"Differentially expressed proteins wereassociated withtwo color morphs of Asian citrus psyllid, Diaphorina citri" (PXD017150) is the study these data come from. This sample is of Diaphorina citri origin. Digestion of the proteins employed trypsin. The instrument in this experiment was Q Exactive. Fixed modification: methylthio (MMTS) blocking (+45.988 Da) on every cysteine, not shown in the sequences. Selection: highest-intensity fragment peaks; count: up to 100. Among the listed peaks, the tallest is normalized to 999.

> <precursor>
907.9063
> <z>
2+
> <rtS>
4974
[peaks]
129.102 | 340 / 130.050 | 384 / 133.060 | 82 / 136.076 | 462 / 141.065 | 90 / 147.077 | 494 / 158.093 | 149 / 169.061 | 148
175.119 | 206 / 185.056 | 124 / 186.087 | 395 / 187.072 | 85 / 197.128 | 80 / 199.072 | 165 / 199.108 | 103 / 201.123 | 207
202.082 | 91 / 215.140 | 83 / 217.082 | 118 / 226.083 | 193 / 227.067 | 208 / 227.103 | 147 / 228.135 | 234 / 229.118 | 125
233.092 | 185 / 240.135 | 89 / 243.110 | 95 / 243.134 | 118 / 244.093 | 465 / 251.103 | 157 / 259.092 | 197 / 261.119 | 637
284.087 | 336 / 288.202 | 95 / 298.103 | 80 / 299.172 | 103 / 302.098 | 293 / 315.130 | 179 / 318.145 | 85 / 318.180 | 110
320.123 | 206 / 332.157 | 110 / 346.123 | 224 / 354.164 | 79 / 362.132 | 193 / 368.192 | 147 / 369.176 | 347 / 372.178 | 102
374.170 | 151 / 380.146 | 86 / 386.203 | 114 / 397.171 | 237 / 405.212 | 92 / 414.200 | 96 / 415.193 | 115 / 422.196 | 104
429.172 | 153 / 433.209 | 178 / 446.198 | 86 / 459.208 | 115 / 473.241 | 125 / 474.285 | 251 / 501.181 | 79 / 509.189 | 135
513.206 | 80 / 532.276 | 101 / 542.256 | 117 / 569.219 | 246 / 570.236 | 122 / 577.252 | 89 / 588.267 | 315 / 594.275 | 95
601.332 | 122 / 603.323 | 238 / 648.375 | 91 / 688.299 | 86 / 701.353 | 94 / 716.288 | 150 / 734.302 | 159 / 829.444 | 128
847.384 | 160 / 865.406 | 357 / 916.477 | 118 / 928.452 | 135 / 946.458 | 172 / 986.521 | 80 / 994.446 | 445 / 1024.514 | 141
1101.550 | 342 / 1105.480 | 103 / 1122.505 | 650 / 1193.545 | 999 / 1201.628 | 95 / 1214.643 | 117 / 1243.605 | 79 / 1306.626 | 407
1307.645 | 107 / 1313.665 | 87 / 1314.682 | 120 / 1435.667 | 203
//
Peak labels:
1193.545	y9
1122.505	y8
136.076	immonium Y
994.446	y7
1306.626	y10
865.406	y6
588.267	y9-18(2+)
474.285	y3
603.323	y4
346.123	internal SEE
175.119	y1
1435.667	y11
362.132	b3-18
233.092	b2-18
847.384	y6-18
251.103	b2
158.093	y1-17
509.189	b4
459.208	internal SEEL
1105.480	y8-17
372.178	internal EEL
288.202	y2
380.146	b3
354.164	internal EEL-18
First choice: YSEELAQECLEWIR (very high, 99%)
Modifications: only the fixed ones
Calculated monoisotopic mass: 1813.8015 Da
Bond coverage: 11 of 13
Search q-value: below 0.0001
Source protein: Transgelin (LOC103505812, A0A3Q0IKN8)
Neutral mass: 1813.798 Da
Order not fixed by the main ion series: Y1-S2, C9-L10